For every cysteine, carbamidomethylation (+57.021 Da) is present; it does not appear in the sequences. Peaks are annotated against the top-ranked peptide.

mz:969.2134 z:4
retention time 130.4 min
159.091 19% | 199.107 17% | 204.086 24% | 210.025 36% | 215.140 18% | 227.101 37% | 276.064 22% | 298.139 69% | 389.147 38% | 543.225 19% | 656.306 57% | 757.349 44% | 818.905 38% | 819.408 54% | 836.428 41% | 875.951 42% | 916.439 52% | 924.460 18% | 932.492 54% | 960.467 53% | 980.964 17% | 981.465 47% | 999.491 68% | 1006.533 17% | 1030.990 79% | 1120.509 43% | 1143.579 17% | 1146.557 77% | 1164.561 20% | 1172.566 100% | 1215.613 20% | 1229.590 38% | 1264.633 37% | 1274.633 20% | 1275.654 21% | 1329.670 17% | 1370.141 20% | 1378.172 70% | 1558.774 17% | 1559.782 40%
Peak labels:
  199.107 int EP-CO
  215.140 int LT
  227.101 int EP
  276.064 int CD
  298.139 int PEA
  389.147 b3
  543.225 b5
  656.306 b6
  757.349 b7
  819.408 y7-NH3
  836.428 y7
  916.439 y15^2
  980.964 y16^2
  981.465 y8-H2O
  999.491 y8
  1120.509 b10
  1146.557 y9
  1172.566 y20^2
  1264.633 y22^2
  1274.633 y10
  1558.774 y12
Possible peptides:
- ICDPGLTSFEPEALGNLVEGTDFHKFYFENALSR, very likely
Backbone bonds with an ion: 14 of 33; Observed mass: 3872.824 Da; Order not fixed by the main ion series: I1-D3, P4-G5, S8-E10, P11-E12, A13-L14, G15-V18, G20-D22, F23-H24, F28-R34

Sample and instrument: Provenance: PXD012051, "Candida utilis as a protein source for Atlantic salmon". Taxon: Salmo salar. The sample: material: blood plasma. enzyme=trypsin. The mass spectrometer used for acquisition was Q Exactive.